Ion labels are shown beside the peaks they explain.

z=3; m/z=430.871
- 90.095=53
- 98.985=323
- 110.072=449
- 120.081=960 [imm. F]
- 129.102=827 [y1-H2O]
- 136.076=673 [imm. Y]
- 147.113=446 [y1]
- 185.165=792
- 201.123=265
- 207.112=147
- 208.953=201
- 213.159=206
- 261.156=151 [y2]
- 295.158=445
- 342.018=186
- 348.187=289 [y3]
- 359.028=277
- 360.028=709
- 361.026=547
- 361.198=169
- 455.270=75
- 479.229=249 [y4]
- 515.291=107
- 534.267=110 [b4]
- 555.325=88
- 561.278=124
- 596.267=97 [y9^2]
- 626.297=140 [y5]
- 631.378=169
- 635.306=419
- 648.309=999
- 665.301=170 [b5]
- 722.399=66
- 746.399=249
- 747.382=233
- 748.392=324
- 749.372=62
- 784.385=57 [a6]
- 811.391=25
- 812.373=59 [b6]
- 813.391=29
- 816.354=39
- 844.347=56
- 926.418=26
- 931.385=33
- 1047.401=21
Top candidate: VDRYMFMSNK (confidence 99%)
Molecular formula: C56H87N15O16S2
Neutral mass: 1289.591 Da
Stretches of unproven order: D2-Y4

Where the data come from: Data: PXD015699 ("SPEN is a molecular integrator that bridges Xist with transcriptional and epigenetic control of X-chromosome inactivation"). Sample origin: Mus musculus. Sample details: material: nuclear extract; extract: GFP-trap immunoprecipitate. Protease for the digest: trypsin. Spectra were acquired by HCD fragmentation; the instrument was Q Exactive HF-X.